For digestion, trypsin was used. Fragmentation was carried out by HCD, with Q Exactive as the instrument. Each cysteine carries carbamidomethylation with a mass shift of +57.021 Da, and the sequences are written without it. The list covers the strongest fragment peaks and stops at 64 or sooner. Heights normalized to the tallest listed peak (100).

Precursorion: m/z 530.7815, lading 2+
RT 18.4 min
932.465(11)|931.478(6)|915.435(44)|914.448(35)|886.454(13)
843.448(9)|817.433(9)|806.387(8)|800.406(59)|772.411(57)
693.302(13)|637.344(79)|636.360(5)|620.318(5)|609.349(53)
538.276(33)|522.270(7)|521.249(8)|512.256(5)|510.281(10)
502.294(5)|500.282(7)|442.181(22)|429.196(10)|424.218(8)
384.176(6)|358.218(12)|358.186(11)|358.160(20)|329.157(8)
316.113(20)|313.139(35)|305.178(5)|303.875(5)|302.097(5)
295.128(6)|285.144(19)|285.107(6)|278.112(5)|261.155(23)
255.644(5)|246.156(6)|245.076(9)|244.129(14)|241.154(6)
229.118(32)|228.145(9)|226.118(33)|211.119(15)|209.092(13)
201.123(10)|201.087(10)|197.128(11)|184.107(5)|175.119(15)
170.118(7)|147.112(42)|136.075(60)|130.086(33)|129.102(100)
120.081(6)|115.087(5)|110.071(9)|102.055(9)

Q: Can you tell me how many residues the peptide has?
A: Its length is 8 residues.

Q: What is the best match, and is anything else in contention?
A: ARFYVYNK
Match confidence: 0.99

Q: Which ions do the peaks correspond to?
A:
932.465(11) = ?|931.478(6) = ?|915.435(44) = ?|914.448(35) = b7|886.454(13) = a7
843.448(9) = ?|817.433(9) = ?|806.387(8) = ?|800.406(59) = b6|772.411(57) = a6
693.302(13) = ?|637.344(79) = b5|636.360(5) = ?|620.318(5) = b5-17|609.349(53) = a5
538.276(33) = b4|522.270(7) = p-17^2|521.249(8) = b4-17|512.256(5) = ?|510.281(10) = a4
502.294(5) = ?|500.282(7) = ?|442.181(22) = ?|429.196(10) = ?|424.218(8) = y3
384.176(6) = ?|358.218(12) = ?|358.186(11) = b3-17|358.160(20) = ?|329.157(8) = ?
316.113(20) = ?|313.139(35) = ?|305.178(5) = ?|303.875(5) = ?|302.097(5) = ?
295.128(6) = ?|285.144(19) = ?|285.107(6) = ?|278.112(5) = ?|261.155(23) = y2
255.644(5) = ?|246.156(6) = ?|245.076(9) = ?|244.129(14) = y2-17|241.154(6) = ?
229.118(32) = ?|228.145(9) = b2|226.118(33) = ?|211.119(15) = b2-17|209.092(13) = ?
201.123(10) = ?|201.087(10) = ?|197.128(11) = ?|184.107(5) = ?|175.119(15) = ?
170.118(7) = ?|147.112(42) = y1|136.075(60) = imm. Y|130.086(33) = y1-17|129.102(100) = y1-18
120.081(6) = imm. F|115.087(5) = ?|110.071(9) = ?|102.055(9) = ?

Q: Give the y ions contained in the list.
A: y1, y2 and y3.

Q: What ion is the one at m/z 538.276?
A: m/z 538.276 is due to b4, that is, the first 4 residues (ARFY), charge 1+.

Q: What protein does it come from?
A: Serine beta-lactamase-like protein LACTB, mitochondrial (LACTB, P83111), residues 372 to 379.